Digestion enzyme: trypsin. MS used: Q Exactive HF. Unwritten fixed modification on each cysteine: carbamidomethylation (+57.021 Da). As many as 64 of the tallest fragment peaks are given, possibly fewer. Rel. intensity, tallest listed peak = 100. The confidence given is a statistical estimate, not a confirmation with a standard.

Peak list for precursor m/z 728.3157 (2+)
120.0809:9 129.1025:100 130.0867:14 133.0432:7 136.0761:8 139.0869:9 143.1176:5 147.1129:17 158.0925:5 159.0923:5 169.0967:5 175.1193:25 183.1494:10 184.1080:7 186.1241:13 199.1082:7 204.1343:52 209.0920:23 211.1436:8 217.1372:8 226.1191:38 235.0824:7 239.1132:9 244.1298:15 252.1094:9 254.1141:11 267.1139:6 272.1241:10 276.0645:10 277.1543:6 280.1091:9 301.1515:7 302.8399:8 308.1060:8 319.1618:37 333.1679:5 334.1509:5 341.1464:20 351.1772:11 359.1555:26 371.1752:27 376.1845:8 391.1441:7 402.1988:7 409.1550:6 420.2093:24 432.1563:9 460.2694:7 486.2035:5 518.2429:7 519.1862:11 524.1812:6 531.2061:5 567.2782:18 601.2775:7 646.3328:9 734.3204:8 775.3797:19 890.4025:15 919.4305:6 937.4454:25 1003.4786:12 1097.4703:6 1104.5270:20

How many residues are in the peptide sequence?
12 residues long.

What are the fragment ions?
147.1129	y1
204.1343	y2
319.1618	y3
420.2093	y4
567.2782	y5
937.4454	y8
1097.4703	y9
244.1298	b2
359.1555	b3
519.1862	b4
129.1025	y1-H2O
130.0867	y1-NH3
186.1241	y2-H2O
301.1515	y3-H2O
402.1988	y4-H2O
919.4305	y8-H2O
226.1191	b2-H2O
341.1464	b3-H2O
371.1752	internal CPL
391.1441	internal CFT-H2O
409.1550	internal CFT
486.2035	internal DCPL
518.2429	internal PLCF
524.1812	internal CFTN[Deamidated]
531.2061	internal CPLC
734.3204	internal PLCFTN[Deamidated]
120.0809	immonium F
133.0432	immonium C(cam)

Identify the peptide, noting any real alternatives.
DKDCPLCFTN[Deamidated]GK
Certainty: 0.99

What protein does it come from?
YcaO domain-containing protein (PMI0707, B4EVA0, Proteus mirabilis), residues 50 to 61.

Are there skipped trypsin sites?
1, after K2.